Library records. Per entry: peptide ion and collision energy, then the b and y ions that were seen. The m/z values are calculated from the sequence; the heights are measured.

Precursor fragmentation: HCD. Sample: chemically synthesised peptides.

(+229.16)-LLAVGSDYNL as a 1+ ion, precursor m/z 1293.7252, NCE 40
343.254: 100 [b1]
456.338: 87 [b2]
527.375: 56 [b3]
626.444: 9 [b4]
683.465: 4 [b5]
770.497: 1 [b6]
885.524: 5 [b7]

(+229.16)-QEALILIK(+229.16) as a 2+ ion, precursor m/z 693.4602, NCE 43
358.229: 54 [b1]
376.276: 76 [y1]
487.271: 72 [b2]
489.360: 41 [y2]
558.308: 92 [b3]
602.444: 43 [y3]
671.393: 100 [b4]
715.528: 18 [y4]
784.477: 52 [b5]
828.612: 8 [y5]
897.561: 23 [b6]
899.649: 6 [y6]
1010.645: 5 [b7]
1028.692: 5 [y7]

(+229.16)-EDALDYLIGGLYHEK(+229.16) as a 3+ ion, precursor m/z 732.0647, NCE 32
321.692: 69 [y3^2]
376.276: 90 [y1]
403.224: 40 [y4^2]
459.766: 17 [y5^2]
474.240: 11 [b2]
488.277: 27 [y6^2]
505.318: 77 [y2]
516.787: 55 [y7^2]
545.277: 16 [b3]
573.329: 37 [y8^2]
629.871: 14 [y9^2]
642.377: 81 [y3]
658.361: 13 [b4]
711.403: 16 [y10^2]
773.388: 98 [b5]
805.441: 83 [y4]
845.438: 14 [b13^2]
909.959: 18 [b14^2]
918.525: 12 [y5]
936.451: 100 [b6]
975.546: 18 [y6]
1032.568: 76 [y7]
1049.535: 90 [b7]
1145.652: 23 [y8]
1162.619: 21 [b8]
1219.641: 14 [b9]
1276.662: 30 [b10]
1389.746: 14 [b11]
1552.810: 11 [b12]

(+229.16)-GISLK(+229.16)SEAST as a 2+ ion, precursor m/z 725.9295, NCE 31
287.192: 12 [b1]
400.276: 18 [b2]
479.328: 29 [b5^2]
487.308: 8 [b3]
522.845: 13 [b6^2]
587.366: 100 [b7^2]
600.392: 6 [b4]
622.884: 74 [b8^2]
666.400: 81 [b9^2]
851.467: 8 [y6]
964.551: 4 [y7]
1051.583: 19 [y8]
1164.667: 4 [y9]

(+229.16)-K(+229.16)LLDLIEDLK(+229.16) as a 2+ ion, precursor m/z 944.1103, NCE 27
376.276: 21 [y1]
489.360: 100 [y2]
587.428: 19 [b1]
604.387: 11 [y3]
699.934: 10 [b8^2]
700.512: 6 [b2]
733.429: 6 [y4]
756.476: 7 [b9^2]
813.596: 10 [b3]
846.513: 6 [y5]
928.623: 61 [b4]
959.597: 56 [y6]
1041.707: 5 [b5]
1074.624: 5 [y7]
1154.791: 6 [b6]
1283.834: 8 [b7]
1300.792: 10 [y9]
1398.861: 42 [b8]
1511.945: 5 [b9]

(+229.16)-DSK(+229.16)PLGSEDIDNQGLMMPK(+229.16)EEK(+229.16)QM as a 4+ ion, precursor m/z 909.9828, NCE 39
345.197: 43 [b1]
395.247: 22 [b3^2]
432.229: 13 [b2]
443.774: 6 [b4^2]
500.316: 18 [b5^2]
528.826: 15 [b6^2]
572.342: 10 [b7^2]
625.863: 1 [y6^2]
635.375: 18 [y3]
636.864: 19 [b8^2]
674.389: 23 [y7^2]
694.377: 100 [b9^2]
739.909: 8 [y8^2]
750.919: 7 [b10^2]
764.417: 9 [y4]
789.487: 13 [b3]
805.429: 5 [y9^2]
808.433: 37 [b11^2]
865.454: 13 [b12^2]
886.540: 2 [b4]
890.482: 3 [y11^2]
893.460: 9 [y5]
915.490: 4 [b19^3]
929.483: 6 [b13^2]
957.994: 12 [b14^2]
958.505: 9 [b20^3]
999.624: 4 [b5]
1011.533: 2 [y13^2]
1014.536: 2 [b15^2]
1056.645: 3 [b6]
1272.720: 2 [b8]
1347.771: 13 [y7]
1387.747: 6 [b9]
1478.811: 4 [y8]

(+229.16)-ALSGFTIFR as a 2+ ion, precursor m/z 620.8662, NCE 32
175.119: 98 [y1]
301.207: 63 [b1]
322.187: 10 [y2]
414.291: 35 [b2]
435.271: 7 [y3]
501.323: 20 [b3]
536.319: 7 [y4]
558.345: 23 [b4]
683.388: 4 [y5]
705.413: 42 [b5]
740.409: 20 [y6]
806.461: 100 [b6]
827.441: 48 [y7]
919.545: 61 [b7]
940.525: 53 [y8]
1066.613: 34 [b8]

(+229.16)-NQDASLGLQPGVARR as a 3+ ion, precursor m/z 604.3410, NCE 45
175.119: 75 [y1]
279.677: 1 [y5^2]
328.204: 25 [y6^2]
331.220: 3 [y2]
344.213: 22 [b1]
392.233: 1 [y7^2]
402.257: 9 [y3]
472.272: 23 [b2]
477.286: 2 [y9^2]
501.326: 3 [y4]
558.347: 7 [y5]
587.299: 100 [b3]
612.862: 5 [y12^2]
655.400: 30 [y6]
658.336: 51 [b4]
734.405: 1 [y14^2]
745.368: 92 [b5]
783.458: 3 [y7]
858.452: 24 [b6]
915.473: 65 [b7]
953.564: 3 [y9]
1028.557: 5 [b8]
1066.648: 1 [y10]

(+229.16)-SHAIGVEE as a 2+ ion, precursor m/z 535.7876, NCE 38
148.060: 9 [y1]
277.103: 5 [y2]
317.202: 6 [b1]
319.695: 15 [b4^2]
348.206: 100 [b5^2]
397.740: 7 [b6^2]
454.261: 51 [b2]
462.261: 4 [b7^2]
525.298: 77 [b3]
638.382: 21 [b4]
695.404: 49 [b5]
794.472: 10 [b6]
923.515: 2 [b7]

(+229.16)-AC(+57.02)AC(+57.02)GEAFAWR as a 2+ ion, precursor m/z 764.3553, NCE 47
175.119: 100 [y1]
301.207: 56 [b1]
361.198: 15 [y2]
432.235: 13 [y3]
461.238: 53 [b2]
532.275: 26 [b3]
579.304: 5 [y4]
650.341: 14 [y5]
692.306: 23 [b4]
749.327: 26 [b5]
836.405: 3 [y7]
878.370: 44 [b6]
949.407: 15 [b7]
996.436: 2 [y8]
1067.473: 1 [y9]
1096.475: 2 [b8]

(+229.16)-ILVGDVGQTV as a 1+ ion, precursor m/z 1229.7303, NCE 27
219.134: 1 [y2]
343.254: 42 [b1]
404.214: 1 [y4]
456.338: 54 [b2]
503.282: 2 [y5]
555.407: 90 [b3]
612.428: 17 [b4]
675.331: 4 [y7]
727.455: 100 [b5]
774.399: 4 [y8]
826.524: 49 [b6]
883.545: 12 [b7]
887.483: 9 [y9]
1011.604: 18 [b8]
1112.651: 6 [b9]

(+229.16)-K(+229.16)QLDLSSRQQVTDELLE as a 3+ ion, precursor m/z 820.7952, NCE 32
148.060: 29 [y1]
261.145: 56 [y2]
294.218: 4 [b1^2]
358.247: 9 [b2^2]
414.789: 9 [b3^2]
472.302: 53 [b4^2]
528.845: 7 [b5^2]
572.361: 9 [b6^2]
587.428: 4 [b1]
693.927: 7 [b8^2]
757.956: 2 [b9^2]
821.986: 9 [b10^2]
871.520: 9 [b11^2]
922.044: 7 [b12^2]
943.598: 13 [b4]
979.557: 53 [b13^2]
1044.078: 100 [b14^2]
1100.620: 47 [b15^2]
1157.163: 4 [b16^2]